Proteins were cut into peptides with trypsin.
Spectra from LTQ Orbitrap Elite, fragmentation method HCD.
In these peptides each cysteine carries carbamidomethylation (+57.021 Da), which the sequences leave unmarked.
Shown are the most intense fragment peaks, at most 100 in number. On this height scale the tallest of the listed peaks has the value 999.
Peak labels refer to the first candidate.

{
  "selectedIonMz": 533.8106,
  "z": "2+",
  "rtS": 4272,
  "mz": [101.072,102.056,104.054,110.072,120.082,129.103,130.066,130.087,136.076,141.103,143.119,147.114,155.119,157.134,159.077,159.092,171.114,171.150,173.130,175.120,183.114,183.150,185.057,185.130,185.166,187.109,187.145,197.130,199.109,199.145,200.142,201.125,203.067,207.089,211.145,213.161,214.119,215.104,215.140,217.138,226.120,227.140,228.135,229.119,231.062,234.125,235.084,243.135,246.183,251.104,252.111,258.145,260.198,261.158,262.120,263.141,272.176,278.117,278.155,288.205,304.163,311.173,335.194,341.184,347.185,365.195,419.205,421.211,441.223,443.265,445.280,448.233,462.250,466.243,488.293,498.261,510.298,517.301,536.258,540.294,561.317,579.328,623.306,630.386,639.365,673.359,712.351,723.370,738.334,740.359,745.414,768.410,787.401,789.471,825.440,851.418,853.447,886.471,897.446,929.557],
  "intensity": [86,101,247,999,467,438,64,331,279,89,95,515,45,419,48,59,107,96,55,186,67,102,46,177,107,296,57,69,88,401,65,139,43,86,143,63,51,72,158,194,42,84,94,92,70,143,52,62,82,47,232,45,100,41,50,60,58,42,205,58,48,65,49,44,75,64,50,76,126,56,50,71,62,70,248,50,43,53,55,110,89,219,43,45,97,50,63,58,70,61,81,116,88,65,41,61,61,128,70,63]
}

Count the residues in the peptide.
9 residues long.

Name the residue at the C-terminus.
Residue: lysine (K).

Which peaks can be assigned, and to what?
immonium M 104.054
immonium H 110.072
y1-H2O 129.103
y1-NH3 130.087
y1 147.114
b2-NH3 235.084
b2 252.111
y2 278.155
b3-H2O 347.185
b3 365.195
b4-H2O 448.233
b4 466.243
y4 488.293
b5-H2O 561.317
b5 579.328
b7 789.471
y8 929.557

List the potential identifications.
HNLTLPLMK, probability 99%

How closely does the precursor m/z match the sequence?
The m/z should be 533.8075 in theory, so the error is +5.8 ppm.